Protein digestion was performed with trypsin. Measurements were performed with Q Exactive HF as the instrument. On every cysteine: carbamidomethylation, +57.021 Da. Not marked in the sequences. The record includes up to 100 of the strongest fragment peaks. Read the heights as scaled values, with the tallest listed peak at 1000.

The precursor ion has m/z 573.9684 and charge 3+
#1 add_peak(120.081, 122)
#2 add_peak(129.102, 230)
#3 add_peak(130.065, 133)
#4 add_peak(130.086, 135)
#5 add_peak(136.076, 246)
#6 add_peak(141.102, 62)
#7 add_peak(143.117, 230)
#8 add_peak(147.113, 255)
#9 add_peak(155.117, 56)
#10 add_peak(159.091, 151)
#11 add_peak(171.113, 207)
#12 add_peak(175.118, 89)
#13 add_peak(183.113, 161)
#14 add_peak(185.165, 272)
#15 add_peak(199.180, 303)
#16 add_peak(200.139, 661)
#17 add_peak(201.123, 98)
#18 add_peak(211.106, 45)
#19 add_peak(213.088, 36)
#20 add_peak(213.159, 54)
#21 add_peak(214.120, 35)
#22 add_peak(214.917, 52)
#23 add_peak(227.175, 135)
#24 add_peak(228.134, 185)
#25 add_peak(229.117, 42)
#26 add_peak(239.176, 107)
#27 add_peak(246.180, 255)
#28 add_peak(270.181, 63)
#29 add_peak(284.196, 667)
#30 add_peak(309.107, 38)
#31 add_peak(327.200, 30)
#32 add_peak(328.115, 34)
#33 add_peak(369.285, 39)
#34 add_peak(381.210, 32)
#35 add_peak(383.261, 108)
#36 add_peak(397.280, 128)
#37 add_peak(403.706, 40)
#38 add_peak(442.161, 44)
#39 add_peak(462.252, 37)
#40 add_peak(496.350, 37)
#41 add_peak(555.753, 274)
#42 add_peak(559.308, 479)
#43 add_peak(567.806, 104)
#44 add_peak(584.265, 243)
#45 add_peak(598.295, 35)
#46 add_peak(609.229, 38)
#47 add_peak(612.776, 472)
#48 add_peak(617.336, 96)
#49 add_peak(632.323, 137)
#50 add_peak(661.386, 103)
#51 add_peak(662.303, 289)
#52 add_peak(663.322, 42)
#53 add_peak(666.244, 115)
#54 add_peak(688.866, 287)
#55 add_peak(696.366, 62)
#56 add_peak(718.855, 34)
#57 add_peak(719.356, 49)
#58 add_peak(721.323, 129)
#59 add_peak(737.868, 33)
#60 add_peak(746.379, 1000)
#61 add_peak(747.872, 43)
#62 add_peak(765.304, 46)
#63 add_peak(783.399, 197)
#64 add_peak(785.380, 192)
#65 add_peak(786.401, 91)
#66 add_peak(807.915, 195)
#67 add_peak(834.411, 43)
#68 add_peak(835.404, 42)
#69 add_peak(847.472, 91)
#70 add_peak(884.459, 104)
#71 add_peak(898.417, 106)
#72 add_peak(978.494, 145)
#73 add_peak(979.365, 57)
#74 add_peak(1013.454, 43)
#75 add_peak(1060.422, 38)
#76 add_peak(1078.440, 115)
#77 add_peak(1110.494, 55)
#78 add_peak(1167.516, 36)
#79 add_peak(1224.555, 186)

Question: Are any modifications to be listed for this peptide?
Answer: Modifications to report: none.

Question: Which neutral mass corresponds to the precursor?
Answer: Neutral mass = 3 × (m/z − 1.00728) = 1718.883 Da.

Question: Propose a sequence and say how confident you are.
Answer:
* GLIIVGGPDDSHPSEVK, probability 99%

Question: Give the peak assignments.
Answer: 147.113 -> y1; 246.180 -> y2; 462.252 -> y4; 559.308 -> y5; 696.366 -> y6; 783.399 -> y7; 898.417 -> y8; 1013.454 -> y9; 1110.494 -> y10; 555.753 -> y10 2+; 1167.516 -> y11; 584.265 -> y11 2+; 1224.555 -> y12; 612.776 -> y12 2+; 662.303 -> y13 2+; 718.855 -> y14 2+; 171.113 -> b2; 284.196 -> b3; 397.280 -> b4; 496.350 -> b5; 737.868 -> b15 2+; 129.102 -> y1-H2O; 130.086 -> y1-NH3; 143.117 -> a2; 369.285 -> a4; 214.120 -> VGG internal; 270.181 -> IVG internal; 327.200 -> IVGG internal; 328.115 -> PDD internal; 719.356 -> y14 2+ isotope